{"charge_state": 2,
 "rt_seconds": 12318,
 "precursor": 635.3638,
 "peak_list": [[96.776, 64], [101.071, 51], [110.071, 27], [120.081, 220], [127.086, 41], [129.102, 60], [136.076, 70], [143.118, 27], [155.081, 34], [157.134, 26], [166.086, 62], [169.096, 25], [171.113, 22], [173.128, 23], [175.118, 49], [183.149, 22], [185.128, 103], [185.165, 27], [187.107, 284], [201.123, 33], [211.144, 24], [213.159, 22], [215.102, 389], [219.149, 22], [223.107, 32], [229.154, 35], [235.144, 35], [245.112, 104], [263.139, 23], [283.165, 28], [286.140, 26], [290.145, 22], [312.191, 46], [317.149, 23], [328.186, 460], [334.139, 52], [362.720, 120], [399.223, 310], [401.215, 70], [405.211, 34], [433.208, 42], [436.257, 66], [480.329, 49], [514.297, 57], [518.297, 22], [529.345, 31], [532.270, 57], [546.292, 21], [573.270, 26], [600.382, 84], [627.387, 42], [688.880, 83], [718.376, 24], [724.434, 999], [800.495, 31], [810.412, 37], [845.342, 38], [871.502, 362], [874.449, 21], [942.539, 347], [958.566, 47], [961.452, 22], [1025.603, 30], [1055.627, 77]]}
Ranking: {"DVIAFPLLRPE": "99%"}
Mods: none
Formula: C60H96N14O16
Monoisotopic mass: 1268.7129 Da
Matched intensity: 73%
Bond coverage: 8 of 10
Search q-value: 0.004
Precursor neutral mass: 1268.713 Da
Peptide ends: one end was not made by the enzyme
Residues whose order the peaks leave open: D1-V2, P10-E11
Fragment annotation:
y6 724.434
b3 328.186
b2 215.102
y7 871.502
y8 942.539
b4 399.223
a2 187.107
immonium F 120.081
y6^2 362.720
y2 245.112
internal IA 185.128
y9 1055.627
y3 401.215
y7^2 436.257
y4 514.297
internal PLLR 480.329
y5 627.387
internal VI-CO 185.165
internal IA-CO 157.134
internal PL 211.144
a5 518.297
internal VI 213.159
internal PL-CO 183.149
b5 546.292

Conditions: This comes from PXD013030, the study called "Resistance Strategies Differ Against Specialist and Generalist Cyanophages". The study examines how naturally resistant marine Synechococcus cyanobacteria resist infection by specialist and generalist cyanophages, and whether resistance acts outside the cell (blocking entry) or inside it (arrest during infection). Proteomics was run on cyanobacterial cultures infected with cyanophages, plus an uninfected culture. Sample details: organism: Synechococcus; treatment: cyanophage infection. Protein cleavage by trypsin. Tandem mass spectra were obtained on Q Exactive by means of HCD fragmentation.